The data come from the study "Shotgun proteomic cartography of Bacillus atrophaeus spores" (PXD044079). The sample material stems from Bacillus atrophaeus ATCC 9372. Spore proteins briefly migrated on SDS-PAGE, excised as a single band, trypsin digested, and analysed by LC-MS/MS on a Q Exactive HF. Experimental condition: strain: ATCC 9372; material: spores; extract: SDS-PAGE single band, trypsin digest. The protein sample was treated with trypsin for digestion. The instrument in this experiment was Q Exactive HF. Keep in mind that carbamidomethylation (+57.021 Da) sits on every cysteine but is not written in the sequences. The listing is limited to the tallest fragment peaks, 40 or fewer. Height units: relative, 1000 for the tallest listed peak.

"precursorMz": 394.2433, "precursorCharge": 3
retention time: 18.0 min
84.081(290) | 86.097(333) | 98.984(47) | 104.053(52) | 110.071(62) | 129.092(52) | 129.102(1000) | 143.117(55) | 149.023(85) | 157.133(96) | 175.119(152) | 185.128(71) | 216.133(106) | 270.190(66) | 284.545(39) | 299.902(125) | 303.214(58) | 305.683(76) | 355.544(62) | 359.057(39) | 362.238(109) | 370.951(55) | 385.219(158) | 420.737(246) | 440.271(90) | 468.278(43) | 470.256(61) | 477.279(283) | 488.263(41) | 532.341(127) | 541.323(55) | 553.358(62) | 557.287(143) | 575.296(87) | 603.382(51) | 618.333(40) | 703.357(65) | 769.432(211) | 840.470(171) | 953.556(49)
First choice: VKLASELHKR (prob. 99%)
PTMs: none; Molecular formula: C52H93N17O14; Precursor error: -0.6 ppm; Protein: UvrABC system protein A (uvrA, A0ABM5M1K5); Position in protein: 836-845; Residues whose order the peaks leave open: S5-E6
Marked peaks:
ion	m/z
L/I immonium	86.097
K-NH3 immonium	84.081
y8++	477.279
y7++	420.737
y6	769.432
y7	840.470
y6++	385.219
y1	175.119
internal-LA-CO	157.133
y3	440.271
b6-H2O++	305.683
internal-LA	185.128
H immonium	110.071
y4	553.358
y2	303.214
y9++	541.323
y8	953.556
y8-H2O++	468.278
Looks chimeric with: RLMSSAGISKK, 3+, precursor 393.23. Ions: b2 270.190, y3 362.238, b4 488.263, y5 532.341, b5 575.296, y6 603.382, b7 703.357